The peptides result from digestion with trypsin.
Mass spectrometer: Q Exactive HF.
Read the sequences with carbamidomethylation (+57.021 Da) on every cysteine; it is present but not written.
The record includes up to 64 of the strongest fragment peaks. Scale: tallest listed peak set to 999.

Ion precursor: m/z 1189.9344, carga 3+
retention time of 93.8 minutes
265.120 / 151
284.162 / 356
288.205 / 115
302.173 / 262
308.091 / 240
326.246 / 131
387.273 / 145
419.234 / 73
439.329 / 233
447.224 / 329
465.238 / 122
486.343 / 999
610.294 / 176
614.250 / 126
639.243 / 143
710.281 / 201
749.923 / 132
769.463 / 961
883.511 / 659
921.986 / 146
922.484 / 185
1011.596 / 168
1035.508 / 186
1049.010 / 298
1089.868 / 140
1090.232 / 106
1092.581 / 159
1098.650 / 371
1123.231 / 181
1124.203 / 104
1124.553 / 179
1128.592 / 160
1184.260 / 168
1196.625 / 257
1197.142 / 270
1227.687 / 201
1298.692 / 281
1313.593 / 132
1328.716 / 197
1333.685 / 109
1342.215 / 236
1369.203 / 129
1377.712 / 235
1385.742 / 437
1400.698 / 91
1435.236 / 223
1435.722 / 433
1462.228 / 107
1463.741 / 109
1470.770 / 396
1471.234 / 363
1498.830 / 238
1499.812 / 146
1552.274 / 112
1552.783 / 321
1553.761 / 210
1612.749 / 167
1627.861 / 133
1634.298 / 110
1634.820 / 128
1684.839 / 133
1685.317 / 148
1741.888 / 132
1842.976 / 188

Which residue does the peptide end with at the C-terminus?
R = arginine.

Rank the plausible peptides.
1. TVTYYADASGFHAEVITNELGTESKNPADVVIR | 0.99

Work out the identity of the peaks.
- 265.120: internal TY
- 284.162: b_3-H2O+
- 288.205: y_2+
- 302.173: b_3+
- 387.273: y_3+
- 447.224: b_4-H2O+
- 465.238: b_4+
- 486.343: y_4+
- 610.294: b_5-H2O+
- 749.923: y_14++
- 769.463: y_7+
- 883.511: y_8+
- 921.986: y_17++
- 922.484: y_17++ isotope
- 1011.596: y_9+
- 1092.581: y_20++
- 1098.650: y_10+
- 1123.231: y_31+++
- 1184.260: prec-NH3+++
- 1196.625: y_22++
- 1227.687: y_11+
- 1298.692: y_24++
- 1313.593: b_12+
- 1328.716: y_12+
- 1333.685: y_25-NH3++
- 1342.215: y_25++
- 1369.203: y_26-NH3++
- 1377.712: y_26++
- 1385.742: y_13+
- 1435.236: y_27++
- 1462.228: y_28-NH3++
- 1470.770: y_28++
- 1498.830: y_14+
- 1552.274: y_29++
- 1552.783: y_29++ isotope
- 1612.749: b_15+
- 1627.861: y_15+
- 1741.888: y_16+
- 1842.976: y_17+